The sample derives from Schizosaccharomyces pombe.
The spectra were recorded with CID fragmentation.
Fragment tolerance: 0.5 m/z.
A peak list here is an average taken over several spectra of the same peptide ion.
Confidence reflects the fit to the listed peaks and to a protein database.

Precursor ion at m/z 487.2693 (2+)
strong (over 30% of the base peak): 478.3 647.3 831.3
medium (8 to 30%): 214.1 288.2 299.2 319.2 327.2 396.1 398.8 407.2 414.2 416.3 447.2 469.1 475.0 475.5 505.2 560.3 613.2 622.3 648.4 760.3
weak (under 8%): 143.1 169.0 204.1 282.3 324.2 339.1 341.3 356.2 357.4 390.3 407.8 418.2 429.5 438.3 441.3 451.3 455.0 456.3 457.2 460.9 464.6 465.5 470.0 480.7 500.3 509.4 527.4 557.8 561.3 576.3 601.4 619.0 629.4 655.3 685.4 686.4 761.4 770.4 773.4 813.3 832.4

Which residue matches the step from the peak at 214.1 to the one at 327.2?
The separation is 113.1, consistent with leucine or isoleucine (L/I) at residue mass 113.1.

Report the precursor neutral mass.
Neutral mass: 972.524 Da; formula: (m/z − 1.00728) × 2.

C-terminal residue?
Residue: lysine (K).

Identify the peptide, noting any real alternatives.
  AAALSIQDGK - confident

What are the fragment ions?
* 143.1 = b2
* 204.1 = y2
* 214.1 = b3
* 299.2 = a4
* 319.2 = y3
* 324.2 = y6^2
* 327.2 = b4
* 407.2 = y8-H2O^2
* 414.2 = b5
* 416.3 = y8^2
* 447.2 = y4
* 478.3 = precursor-H2O^2
* 527.4 = b6
* 560.3 = y5
* 561.3 = y5 M+1
* 629.4 = y6-H2O
* 647.3 = y6
* 648.4 = y6 M+1
* 655.3 = b7
* 760.3 = y7
* 761.4 = y7 M+1
* 770.4 = b8
* 831.3 = y8
* 832.4 = y8 M+1

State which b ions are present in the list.
b2, b3, b4, b5, b6, b7 and b8.

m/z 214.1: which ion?
m/z 214.1 is assigned as b3, that is, the first 3 residues (AAA), charge 1+.